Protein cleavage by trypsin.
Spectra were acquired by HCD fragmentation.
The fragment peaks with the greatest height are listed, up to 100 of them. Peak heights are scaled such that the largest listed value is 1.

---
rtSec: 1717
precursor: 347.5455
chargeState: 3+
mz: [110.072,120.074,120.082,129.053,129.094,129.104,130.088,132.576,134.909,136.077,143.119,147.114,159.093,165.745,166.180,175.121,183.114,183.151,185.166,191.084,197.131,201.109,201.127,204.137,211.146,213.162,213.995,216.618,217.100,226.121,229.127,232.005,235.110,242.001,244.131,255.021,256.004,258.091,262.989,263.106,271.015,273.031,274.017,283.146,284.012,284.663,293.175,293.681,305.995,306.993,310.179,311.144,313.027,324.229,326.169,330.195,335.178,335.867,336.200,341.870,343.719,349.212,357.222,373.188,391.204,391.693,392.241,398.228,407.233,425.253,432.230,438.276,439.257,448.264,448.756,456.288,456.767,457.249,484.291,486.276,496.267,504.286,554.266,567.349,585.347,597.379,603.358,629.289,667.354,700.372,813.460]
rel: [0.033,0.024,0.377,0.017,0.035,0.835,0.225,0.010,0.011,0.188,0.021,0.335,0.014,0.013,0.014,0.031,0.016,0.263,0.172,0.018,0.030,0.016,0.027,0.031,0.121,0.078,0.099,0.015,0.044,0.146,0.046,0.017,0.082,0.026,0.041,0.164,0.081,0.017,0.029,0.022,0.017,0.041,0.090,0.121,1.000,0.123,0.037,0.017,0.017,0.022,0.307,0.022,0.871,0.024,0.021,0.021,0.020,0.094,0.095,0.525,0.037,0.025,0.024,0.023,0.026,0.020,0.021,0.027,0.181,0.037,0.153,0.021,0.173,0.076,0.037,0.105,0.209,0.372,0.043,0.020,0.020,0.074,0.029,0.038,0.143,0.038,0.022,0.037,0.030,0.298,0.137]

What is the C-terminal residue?
Lysine (K)

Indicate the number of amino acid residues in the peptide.
8 amino acid residues.

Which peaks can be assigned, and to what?
147.114 (y1+ +K); 310.179 (y2+ +Y); 457.249 (y3+ +F); 229.127 (y3++); 585.347 (y4+ +K); 293.175 (y4++); 700.372 (y5+ +D); 813.460 (y6+ +L); 407.233 (y6++); 456.767 (y7++ +V); 456.288 (b4+); 129.104 (y1-H2O+); 130.088 (y1-NH3+); 284.663 (y4-NH3++); 398.228 (y6-H2O++); 211.146 (b2-NH3+); 324.229 (b3-NH3+); 438.276 (b4-H2O+); 439.257 (b4-NH3+); 357.222 (b6-H2O++); 341.870 (precursor-NH3+++); 185.166 (internal VL-CO); 213.162 (internal VL); 244.131 (internal DK); 283.146 (internal FY-CO); 311.144 (internal FY); 391.204 (internal DKF); 504.286 (internal LDKF); 554.266 (internal DKFY); 120.082 (Imm-F); 136.077 (Imm-Y)

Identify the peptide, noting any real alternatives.
KVLDKFYK
Estimated confidence: 0.99
Other candidates: -

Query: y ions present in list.
y1, y2, y3, y4, y5, y6 and y7.

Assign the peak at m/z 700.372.
m/z 700.372 = y5+; the last 5 residues (DKFYK), charge 1+.

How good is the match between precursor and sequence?
Theoretical m/z 347.5428; mass error +7.7 ppm.